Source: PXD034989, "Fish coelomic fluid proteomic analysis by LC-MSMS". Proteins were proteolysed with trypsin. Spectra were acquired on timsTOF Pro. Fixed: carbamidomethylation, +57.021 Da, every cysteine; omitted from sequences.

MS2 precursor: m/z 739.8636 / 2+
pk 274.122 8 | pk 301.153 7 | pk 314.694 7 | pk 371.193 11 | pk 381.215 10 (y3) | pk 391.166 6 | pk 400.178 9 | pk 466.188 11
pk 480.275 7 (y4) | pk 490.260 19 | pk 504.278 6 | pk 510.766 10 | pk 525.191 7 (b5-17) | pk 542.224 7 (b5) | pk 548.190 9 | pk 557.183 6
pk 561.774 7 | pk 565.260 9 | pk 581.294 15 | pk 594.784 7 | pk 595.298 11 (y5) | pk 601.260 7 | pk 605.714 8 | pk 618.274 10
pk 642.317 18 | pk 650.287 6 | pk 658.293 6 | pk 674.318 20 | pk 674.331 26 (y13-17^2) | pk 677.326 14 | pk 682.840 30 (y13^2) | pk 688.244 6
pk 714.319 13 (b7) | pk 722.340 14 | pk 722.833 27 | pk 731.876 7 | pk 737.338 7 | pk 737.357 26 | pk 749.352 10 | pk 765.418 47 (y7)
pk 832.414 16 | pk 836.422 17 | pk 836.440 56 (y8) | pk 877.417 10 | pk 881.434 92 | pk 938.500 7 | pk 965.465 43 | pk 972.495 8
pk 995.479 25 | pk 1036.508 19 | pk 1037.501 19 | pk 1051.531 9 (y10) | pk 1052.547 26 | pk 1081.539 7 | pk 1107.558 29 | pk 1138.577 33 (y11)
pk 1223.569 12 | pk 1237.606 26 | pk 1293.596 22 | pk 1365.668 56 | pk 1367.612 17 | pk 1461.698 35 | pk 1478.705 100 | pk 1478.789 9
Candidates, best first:
#1 NPESNTAGLDVFSK 0.99
Mods: none
Explained intensity: 22%
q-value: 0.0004
Neutral mass: 1477.713 Da
Likely interfering peptide: IQEIYNEVTVDR (2+, m/z 739.88): b3 371.19, y4 490.26, y7 832.41, y8 995.48, y10 1237.61, y11 1365.67